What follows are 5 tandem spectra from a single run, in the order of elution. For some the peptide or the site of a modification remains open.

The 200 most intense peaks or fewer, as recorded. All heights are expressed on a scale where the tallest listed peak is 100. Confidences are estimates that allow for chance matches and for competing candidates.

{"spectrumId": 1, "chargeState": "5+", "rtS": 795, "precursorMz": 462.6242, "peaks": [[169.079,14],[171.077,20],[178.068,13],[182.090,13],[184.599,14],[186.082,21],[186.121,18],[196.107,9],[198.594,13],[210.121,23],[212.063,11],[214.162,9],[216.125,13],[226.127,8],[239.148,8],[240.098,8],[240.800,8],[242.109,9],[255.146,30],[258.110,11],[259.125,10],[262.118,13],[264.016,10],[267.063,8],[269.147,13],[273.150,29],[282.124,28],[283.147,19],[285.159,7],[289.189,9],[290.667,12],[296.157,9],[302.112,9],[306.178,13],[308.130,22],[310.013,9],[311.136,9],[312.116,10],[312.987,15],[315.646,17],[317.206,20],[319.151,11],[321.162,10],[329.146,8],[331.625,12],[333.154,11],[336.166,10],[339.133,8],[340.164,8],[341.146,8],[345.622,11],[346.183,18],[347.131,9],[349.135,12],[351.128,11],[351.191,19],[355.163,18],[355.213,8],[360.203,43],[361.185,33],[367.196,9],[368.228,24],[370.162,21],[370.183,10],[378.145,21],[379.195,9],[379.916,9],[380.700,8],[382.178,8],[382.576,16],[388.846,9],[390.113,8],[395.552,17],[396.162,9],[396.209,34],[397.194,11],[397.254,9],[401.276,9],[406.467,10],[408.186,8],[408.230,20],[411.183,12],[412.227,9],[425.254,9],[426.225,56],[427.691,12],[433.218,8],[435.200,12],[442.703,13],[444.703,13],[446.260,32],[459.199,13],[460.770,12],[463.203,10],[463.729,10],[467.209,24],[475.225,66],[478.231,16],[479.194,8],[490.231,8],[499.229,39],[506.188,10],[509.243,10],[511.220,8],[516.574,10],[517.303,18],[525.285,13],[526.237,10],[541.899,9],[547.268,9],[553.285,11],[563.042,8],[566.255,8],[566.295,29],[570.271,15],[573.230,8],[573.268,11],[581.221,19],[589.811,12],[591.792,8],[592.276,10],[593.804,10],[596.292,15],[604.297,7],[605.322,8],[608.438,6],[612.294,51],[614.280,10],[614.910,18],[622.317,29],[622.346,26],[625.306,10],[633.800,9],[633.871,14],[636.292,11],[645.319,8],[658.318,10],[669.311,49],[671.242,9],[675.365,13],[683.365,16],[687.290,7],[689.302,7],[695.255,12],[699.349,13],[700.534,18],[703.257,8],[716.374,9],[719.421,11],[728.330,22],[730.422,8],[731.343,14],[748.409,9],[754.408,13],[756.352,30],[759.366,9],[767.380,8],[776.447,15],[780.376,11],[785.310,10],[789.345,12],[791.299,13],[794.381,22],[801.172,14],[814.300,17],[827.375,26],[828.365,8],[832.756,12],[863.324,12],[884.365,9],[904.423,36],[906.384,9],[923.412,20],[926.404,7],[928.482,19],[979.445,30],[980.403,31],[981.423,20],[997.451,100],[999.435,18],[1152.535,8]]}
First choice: GSP[Oxidation]GP[Oxidation]QGIKGESGKP[Oxidation]GASGHNGER [0.35]
Fragment ions: 997.45 y10, 475.23 y4, 612.29 y5, 669.31 y6, 499.23 y10^2, 361.19 y3, 756.35 y7, 979.45 y10-H2O, 566.30 y17^3, 827.38 y8, 728.33 y15^2, 370.16 y7-NH3^2, 442.70 y9^2, 333.15 y10^3, 258.11 b3, 396.16 int(SGHN), 591.79 y12^2, 490.23 y10-H2O^2, 240.10 b3-H2O, 329.15 int(P[Oxidation]GAS)

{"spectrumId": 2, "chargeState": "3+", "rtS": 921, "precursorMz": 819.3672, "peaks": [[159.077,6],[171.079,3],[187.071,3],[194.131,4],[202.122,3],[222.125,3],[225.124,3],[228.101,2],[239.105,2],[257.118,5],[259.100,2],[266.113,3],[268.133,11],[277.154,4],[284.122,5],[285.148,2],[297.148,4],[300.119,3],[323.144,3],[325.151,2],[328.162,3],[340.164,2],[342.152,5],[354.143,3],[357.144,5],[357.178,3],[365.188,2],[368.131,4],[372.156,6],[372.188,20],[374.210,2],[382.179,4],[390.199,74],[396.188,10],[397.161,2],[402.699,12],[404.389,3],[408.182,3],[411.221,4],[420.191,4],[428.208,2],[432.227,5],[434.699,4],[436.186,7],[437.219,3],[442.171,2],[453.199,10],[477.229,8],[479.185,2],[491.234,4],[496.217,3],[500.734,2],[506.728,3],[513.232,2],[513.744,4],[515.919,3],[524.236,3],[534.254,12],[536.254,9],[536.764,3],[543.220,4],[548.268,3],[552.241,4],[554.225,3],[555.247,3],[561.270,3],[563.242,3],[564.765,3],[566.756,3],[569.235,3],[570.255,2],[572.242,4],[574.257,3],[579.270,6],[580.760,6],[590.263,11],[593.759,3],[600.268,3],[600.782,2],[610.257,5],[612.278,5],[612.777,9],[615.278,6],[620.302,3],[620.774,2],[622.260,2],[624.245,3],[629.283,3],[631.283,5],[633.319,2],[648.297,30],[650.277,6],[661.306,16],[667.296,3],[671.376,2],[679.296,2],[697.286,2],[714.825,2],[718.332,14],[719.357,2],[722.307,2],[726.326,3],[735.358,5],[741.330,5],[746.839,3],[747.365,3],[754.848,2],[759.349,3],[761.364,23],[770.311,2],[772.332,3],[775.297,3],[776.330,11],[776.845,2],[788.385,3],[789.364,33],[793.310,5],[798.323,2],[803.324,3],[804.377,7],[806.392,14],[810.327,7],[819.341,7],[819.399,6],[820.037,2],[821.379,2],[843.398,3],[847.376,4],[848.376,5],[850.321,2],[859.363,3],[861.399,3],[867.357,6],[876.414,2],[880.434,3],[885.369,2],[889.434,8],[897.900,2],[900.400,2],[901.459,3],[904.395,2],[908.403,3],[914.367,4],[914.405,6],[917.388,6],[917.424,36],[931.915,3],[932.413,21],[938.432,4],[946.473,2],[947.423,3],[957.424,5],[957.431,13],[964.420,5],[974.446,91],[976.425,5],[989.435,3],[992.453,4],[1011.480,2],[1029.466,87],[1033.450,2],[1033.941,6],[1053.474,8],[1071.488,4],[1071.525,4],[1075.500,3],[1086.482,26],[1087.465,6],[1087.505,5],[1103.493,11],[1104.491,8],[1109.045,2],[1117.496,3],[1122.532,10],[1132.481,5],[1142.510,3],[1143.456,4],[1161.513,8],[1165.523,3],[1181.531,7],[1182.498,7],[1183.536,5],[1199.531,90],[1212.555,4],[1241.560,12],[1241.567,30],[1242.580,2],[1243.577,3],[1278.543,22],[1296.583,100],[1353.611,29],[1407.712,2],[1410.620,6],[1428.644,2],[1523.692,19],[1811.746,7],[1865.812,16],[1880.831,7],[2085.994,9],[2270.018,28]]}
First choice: GEP[Oxidation]GPQGHAGAQGPP[Oxidation]GP[Oxidation]P[Oxidation]GNNGSP[Oxidation]GGK [0.30]
Fragment ions: 1296.58 y14, 1199.53 y13, 1029.47 y11, 1353.61 y15, 2270.02 y25, 1086.48 y12, 1103.49 b12, 776.33 b8, 396.19 int(P[Oxidation]GPQ), 1104.49 b12+i, 436.19 b5-H2O, 1182.50 y13-NH3, 1181.53 y13-H2O, 159.08 a2, 580.76 b13^2, 615.28 y7-NH3, 1410.62 b16-NH3, 357.14 b4, 741.33 y16^2, 957.42 b11-H2O, 543.22 int(P[Oxidation]GNNGS), 552.24 b12^2, 572.24 b13-NH3^2, 847.38 b9, 491.23 int(PQGHA), 989.44 b22-H2O^2, 600.27 y13^2, 300.12 b3, 569.24 int(P[Oxidation]P[Oxidation]GNNG), 328.16 int(AGAQ), 506.73 y11-NH3^2, 323.14 int(QGH), 357.18 y4-NH3, 629.28 b14^2, 1142.51 b13-H2O, 187.07 b2, 1075.50 a12, 904.40 b10, 900.40 y20-H2O^2, 620.77 b14-NH3^2, 340.16 int(GPQG), 374.21 y4, 1033.45 b23-NH3^2, 325.15 int(GPP[Oxidation]G), 622.26 b7-NH3, 776.85 y17^2

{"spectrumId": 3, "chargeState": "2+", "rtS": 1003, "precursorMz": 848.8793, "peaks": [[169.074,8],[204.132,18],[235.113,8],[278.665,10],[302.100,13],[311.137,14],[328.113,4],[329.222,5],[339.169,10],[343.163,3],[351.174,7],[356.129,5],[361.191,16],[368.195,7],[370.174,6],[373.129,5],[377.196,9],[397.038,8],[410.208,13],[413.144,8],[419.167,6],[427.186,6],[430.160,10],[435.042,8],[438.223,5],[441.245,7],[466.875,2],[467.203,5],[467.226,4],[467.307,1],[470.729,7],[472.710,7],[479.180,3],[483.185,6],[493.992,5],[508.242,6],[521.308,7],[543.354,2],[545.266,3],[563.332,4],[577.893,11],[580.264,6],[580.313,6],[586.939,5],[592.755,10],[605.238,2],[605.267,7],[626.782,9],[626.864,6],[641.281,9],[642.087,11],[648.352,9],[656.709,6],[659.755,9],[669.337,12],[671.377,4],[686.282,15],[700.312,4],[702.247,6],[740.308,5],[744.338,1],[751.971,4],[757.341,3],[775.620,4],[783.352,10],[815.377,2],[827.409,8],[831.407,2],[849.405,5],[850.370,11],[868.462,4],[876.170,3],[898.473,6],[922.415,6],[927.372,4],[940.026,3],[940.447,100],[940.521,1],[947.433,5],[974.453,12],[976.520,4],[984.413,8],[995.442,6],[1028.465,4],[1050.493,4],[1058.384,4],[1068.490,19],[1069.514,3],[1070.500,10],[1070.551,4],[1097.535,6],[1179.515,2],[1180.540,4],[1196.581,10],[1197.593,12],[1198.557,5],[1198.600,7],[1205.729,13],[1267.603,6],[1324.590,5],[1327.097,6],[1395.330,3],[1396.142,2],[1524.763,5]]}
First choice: DGEAGAQGAP[Oxidation]GPAGP[Oxidation]AGER [0.65] or DGEAGAQGAP[Oxidation]GP[Oxidation]AGPAGER [0.05]
Localization is not certain.
Fragment ions under the best match: 940.45 y10, 1068.49 y12, 361.19 y3, 686.28 b8, 302.10 b3, 1197.59 y13+i, 339.17 int(AP[Oxidation]GP), 430.16 b5, 1196.58 y13, 827.41 y9, 470.73 y10^2, 1198.60 y13+2i, 370.17 int(QGAP[Oxidation]), 1267.60 y14, 483.19 b6-H2O, 373.13 b4, 927.37 b11, 1050.49 y12-H2O, 467.23 int(PAGP[Oxidation]AG), 545.27 y5

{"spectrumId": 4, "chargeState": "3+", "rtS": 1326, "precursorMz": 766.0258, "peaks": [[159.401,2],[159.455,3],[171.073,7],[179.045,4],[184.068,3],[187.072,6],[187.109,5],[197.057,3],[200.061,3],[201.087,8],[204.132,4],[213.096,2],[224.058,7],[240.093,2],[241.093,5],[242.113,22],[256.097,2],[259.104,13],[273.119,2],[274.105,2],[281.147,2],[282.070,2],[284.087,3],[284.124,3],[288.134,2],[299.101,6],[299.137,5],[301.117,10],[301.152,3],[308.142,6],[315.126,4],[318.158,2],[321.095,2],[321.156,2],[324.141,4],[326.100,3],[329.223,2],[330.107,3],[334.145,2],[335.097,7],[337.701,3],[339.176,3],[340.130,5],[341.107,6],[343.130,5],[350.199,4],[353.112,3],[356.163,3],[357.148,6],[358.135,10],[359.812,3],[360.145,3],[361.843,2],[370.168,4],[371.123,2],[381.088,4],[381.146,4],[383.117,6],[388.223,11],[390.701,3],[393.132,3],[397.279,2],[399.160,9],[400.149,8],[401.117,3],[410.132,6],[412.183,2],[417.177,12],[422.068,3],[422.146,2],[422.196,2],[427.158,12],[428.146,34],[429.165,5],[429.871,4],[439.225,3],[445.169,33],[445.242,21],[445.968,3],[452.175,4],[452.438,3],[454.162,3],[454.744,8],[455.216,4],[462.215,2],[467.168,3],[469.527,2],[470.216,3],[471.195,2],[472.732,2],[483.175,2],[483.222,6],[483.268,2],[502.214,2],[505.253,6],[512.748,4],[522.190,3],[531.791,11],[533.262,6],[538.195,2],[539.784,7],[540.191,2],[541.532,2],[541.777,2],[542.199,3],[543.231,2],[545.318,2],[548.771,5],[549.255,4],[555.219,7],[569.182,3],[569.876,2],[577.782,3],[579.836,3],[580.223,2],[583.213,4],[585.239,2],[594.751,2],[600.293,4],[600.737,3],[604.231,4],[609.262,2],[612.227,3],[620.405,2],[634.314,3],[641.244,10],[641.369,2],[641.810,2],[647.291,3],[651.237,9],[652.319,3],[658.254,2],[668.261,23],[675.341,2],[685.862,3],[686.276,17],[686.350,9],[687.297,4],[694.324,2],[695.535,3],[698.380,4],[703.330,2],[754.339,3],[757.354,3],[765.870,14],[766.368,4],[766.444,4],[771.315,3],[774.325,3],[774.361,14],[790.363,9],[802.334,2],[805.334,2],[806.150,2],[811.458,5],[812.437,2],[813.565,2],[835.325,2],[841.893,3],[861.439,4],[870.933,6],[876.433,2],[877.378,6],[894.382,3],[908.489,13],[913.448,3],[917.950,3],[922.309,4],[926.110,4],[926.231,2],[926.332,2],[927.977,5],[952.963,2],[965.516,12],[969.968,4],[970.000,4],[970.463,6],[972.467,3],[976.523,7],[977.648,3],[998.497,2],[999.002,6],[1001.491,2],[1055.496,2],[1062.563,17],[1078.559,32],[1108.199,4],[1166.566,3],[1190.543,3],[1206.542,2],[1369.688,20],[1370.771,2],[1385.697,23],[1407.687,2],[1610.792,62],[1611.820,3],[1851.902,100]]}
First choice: GENGSP[Oxidation]GAP[Oxidation]GAPGHP[Oxidation]GPP[Oxidation]GPVGPSGK [0.35] or GENGSP[Oxidation]GAP[Oxidation]GAP[Oxidation]GHPGPP[Oxidation]GPVGPSGK [0.15] or GENGSP[Oxidation]GAPGAP[Oxidation]GHP[Oxidation]GPP[Oxidation]GPVGPSGK [0.15]
Localization is not certain.
Fragment ions under the best match: 1851.90 y21, 1610.79 y18, 428.15 b5-NH3, 445.17 b5, 1078.56 y12, 668.26 b8-H2O, 242.11 int(P[Oxidation]GA), 445.24 y5, 1369.69 y15, 686.28 b8, 908.49 y10, 259.10 int(NGS), 965.52 y11, 417.18 a5, 427.16 b5-H2O, 388.22 y4, 358.14 b4, 301.12 b3, 454.74 y10^2, 201.09 int(SP[Oxidation]), 539.78 y12^2, 341.11 b4-NH3, 483.22 int(P[Oxidation]GAP[Oxidation]GA), 970.46 y22^2+i, 187.07 b2, 187.11 y2-NH3, 299.14 int(GAP[Oxidation]G), 340.13 b4-H2O, 241.09 int(NGS-H2O), 698.38 y8, 969.97 y22^2, 204.13 y2, 284.09 b3-NH3, 917.95 y21-NH3^2, 641.37 y7, 998.50 y23^2, 1055.50 y24^2, 273.12 a3, 412.18 int(P[Oxidation]GAP[Oxidation]G)

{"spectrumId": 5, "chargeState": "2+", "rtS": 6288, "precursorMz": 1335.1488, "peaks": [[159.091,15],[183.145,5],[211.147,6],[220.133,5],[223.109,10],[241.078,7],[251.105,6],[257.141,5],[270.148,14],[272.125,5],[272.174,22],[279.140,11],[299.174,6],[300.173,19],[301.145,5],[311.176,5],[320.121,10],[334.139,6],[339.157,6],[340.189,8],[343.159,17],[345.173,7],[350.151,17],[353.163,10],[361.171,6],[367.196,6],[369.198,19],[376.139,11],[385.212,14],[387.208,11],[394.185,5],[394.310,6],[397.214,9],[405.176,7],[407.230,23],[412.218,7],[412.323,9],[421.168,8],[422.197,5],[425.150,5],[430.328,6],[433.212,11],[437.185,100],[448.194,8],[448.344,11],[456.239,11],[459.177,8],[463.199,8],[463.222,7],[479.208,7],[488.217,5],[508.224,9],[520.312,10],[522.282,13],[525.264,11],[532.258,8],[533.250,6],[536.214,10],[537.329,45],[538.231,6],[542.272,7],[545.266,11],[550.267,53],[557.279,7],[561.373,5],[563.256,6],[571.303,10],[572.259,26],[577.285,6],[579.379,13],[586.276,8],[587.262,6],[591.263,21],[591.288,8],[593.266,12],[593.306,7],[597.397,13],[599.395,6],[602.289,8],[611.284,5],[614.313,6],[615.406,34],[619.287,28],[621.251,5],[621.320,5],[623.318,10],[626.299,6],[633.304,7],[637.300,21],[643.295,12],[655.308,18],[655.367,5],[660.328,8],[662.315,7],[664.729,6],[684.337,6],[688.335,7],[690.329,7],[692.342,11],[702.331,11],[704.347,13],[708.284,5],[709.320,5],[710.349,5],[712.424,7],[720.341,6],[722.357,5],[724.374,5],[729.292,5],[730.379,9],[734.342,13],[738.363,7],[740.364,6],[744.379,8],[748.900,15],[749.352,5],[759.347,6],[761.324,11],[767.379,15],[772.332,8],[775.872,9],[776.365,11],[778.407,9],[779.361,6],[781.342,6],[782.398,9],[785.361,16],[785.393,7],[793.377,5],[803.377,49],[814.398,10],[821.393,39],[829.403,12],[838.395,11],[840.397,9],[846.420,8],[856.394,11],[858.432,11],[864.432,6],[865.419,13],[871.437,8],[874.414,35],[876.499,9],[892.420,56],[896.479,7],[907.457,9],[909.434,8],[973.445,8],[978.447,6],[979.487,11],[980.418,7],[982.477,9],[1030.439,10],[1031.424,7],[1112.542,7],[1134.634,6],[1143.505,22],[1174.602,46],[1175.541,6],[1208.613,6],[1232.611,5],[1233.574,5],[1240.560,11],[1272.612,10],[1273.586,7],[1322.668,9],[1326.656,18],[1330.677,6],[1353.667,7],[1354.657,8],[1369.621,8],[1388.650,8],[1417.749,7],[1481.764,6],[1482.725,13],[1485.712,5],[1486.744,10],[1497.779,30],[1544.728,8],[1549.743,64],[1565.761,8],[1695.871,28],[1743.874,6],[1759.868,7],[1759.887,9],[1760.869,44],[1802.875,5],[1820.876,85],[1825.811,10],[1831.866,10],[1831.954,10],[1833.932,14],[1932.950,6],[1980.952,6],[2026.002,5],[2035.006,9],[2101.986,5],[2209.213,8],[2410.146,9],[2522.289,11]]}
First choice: SYWLSTTAPLPMM[Oxidation]PVAEEEIKPY [0.40] or SYWLSTTAPLPM[Oxidation]MPVAEEEIKPY [0.35] or SYWLSTTAPLP[Oxidation]MMPVAEEEIKPY [0.10]
Localization is not certain.
Fragment ions under the best match: 437.19 b3, 1549.74 y13, 892.42 b8-H2O, 550.27 b4, 1174.60 y10, 821.39 b7-H2O, 619.29 b5-H2O, 1695.87 y15-CH4SO, 572.26 int(PMM[Oxidation]PV), 407.23 y3, 637.30 b5, 1326.66 prec-NH3^2, 159.09 immonium W, 270.15 int(TAP), 643.30 int(PMM[Oxidation]PVA), 279.14 y2, 387.21 int(WLS), 376.14 int(PMM[Oxidation]), 223.11 a2, 520.31 y4, 907.46 y7, 778.41 y6, 1759.89 y15, 532.26 b4-H2O, 871.44 y15-H2O^2, 459.18 int(AEEE), 586.28 int(PLPMM[Oxidation]), 738.36 b6, 251.11 b2, 1330.68 b12-H2O, 720.34 b6-H2O, 361.17 int(STTA)

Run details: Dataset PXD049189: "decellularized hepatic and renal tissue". Material from Mus musculus was analysed. Decellularized scaffolds extracted with 4% CHAPS tris buffer plus protease inhibitors, urea, FASP on-filter trypsin digestion, ZipTip C18 desalting; nanoLC (2–44% acetonitrile, 90 min) on Impact II ESI-QTOF; label-free quantification. Digestion enzyme: trypsin. The experiment used impact II as its mass spectrometer.